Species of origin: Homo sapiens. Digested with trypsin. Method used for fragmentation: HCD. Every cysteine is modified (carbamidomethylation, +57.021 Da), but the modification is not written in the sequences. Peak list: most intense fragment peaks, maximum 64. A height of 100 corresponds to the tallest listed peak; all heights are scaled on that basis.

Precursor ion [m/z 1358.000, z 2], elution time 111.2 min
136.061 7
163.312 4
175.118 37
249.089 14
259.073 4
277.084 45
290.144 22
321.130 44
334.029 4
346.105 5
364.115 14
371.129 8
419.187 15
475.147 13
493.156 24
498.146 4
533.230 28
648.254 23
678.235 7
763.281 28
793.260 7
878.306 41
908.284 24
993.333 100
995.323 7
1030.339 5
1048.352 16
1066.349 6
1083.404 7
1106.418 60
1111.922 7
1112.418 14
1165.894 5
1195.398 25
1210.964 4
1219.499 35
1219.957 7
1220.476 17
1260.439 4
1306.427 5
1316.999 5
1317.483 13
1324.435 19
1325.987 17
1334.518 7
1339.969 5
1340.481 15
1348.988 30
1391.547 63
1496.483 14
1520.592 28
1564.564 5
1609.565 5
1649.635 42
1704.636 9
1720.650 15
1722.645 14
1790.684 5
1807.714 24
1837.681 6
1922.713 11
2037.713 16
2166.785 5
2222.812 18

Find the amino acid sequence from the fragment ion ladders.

Precursor neutral mass is 2713.985 Da (m/z 1358.000, charge state 2+).

y ladder, starting at 19.018 for water plus a proton, read from the C-terminus:
y1 175.118: +156.100 = R
y2 290.144: +115.026 = D
y3 419.187: +129.043 = E
y4 533.230: +114.043 = N
y5 648.254: +115.024 = D
y6 763.281: +115.027 = D
y7 878.306: +115.025 = D
y8 993.333: +115.027 = D
y9 1106.418: +113.085 = L/I
y10 1219.499: +113.081 = L/I
y11 1334.518: +115.019 = D
y12 1391.547: +57.029 = G
y13 1520.592: +129.045 = E
y14 1649.635: +129.043 = E
y16 1807.714: +158.079 = a gap, perhaps A + S, or G + T
What is left from the last y ion to MH+: 907.28 = residues not identified by this step

With a proton (1.007) as the starting point, the b ladder from the N-terminus reads:
b2 277.084: +276.077 = a gap, perhaps E + M(+15.99)
b3 364.115: +87.031 = S
b4 493.156: +129.041 = E
b? 678.235: +185.079 = a gap, perhaps A + N, or G + Q
b? 793.260: +115.025 = D
b? 908.284: +115.024 = D
b? 995.323: +87.039 = S
b? 1066.349: +71.026 = A
b? 1195.398: +129.049 = E
b? 1324.435: +129.037 = E
b? 1496.483: +172.048 = a gap, perhaps D + G
b? 1609.565: +113.082 = L/I
b? 1722.645: +113.080 = L/I
b? 1837.681: +115.036 = D

Together the steps give [276.077]SE[185.079]DDSAEEGDLLDDDDNEDR, with each open stretch written as its mass. Any L could be I.

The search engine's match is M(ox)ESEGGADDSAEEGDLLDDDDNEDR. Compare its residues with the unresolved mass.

The gap of 276.077 is M(ox)E, calculated 276.078.
The gap of 185.079 is GGA, calculated 185.080.
The whole peptide comes to 2713.989 Da, against 2713.985 measured.

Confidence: firm
Assignments: 175.118: y1, 290.144: y2, 419.187: y3, 533.230: y4, 648.254: y5, 763.281: y6, 878.306: y7, 993.333: y8, 1106.418: y9, 1219.499: y10, 1334.518: y11, 1391.547: y12, 1520.592: y13, 1649.635: y14, 1720.650: y15, 1807.714: y16, 1922.713: y17, 1083.404: y20++, 2222.812: y21, 1111.922: y21++, 1219.957: y23++, 277.084: b2, 364.115: b3, 493.156: b4, 678.235: b7, 793.260: b8, 908.284: b9, 995.323: b10, 1066.349: b11, 1195.398: b12, 1324.435: b13, 1496.483: b15, 1609.565: b16, 1722.645: b17, 1837.681: b18, 1317.483: y11-NH3, 1790.684: y16-NH3, 1210.964: y23-H2O++, 259.073: b2-H2O, 346.105: b3-H2O, 475.147: b4-H2O, 1048.352: b11-H2O, 1260.439: b13-CH4SO, 1306.427: b13-H2O, 1704.636: b17-H2O, 249.089: a2, 1325.987: prec-CH4SO++, 1348.988: prec-H2O++, 1112.418: y21++ isotope